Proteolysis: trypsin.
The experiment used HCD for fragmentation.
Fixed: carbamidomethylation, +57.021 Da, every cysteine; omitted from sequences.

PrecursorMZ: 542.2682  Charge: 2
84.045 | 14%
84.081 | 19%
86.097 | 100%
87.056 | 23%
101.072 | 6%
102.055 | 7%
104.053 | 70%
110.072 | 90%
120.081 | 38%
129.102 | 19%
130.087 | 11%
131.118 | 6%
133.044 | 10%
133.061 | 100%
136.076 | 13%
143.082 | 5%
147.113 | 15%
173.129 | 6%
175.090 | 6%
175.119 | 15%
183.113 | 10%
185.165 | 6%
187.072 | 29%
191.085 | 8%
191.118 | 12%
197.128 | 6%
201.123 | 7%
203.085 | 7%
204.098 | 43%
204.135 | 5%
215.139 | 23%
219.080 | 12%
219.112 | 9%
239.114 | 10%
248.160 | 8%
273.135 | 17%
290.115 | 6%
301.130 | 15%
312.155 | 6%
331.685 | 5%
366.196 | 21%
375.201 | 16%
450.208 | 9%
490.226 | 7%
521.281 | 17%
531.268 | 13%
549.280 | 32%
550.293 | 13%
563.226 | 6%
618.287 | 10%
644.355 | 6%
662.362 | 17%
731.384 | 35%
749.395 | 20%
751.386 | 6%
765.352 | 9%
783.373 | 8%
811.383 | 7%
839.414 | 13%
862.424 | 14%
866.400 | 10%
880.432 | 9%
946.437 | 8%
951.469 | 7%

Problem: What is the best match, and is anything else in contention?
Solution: {"HTGPGVLSMAN": 0.99}

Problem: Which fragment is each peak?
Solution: 86.097 = immonium L/I, 133.061 = y1, 110.072 = immonium H, 104.053 = immonium M, 204.098 = y2, 731.384 = b8-H2O, 549.280 = b6, 187.072 = y2-NH3, 87.056 = immonium N, 366.196 = b8-H2O++, 749.395 = b8, 521.281 = a6, 662.362 = b7, 375.201 = b8++, 862.424 = b9-H2O, 531.268 = b6-H2O, 219.080 = internal SM, 183.113 = internal LS-H2O, 239.114 = b2, 450.208 = b5, 880.432 = b9, 191.085 = internal SM-CO, 201.123 = internal LS, 951.469 = b10, 203.085 = internal MA, 644.355 = b7-H2O, 290.115 = internal SMA, 175.090 = internal MA-CO, 173.129 = internal LS-CO, 331.685 = b7++

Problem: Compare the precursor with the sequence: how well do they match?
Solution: Calculated m/z: 542.2662; error: +3.7 ppm.

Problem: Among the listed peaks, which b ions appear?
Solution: b2, b5, b6, b7, b8, b9 and b10.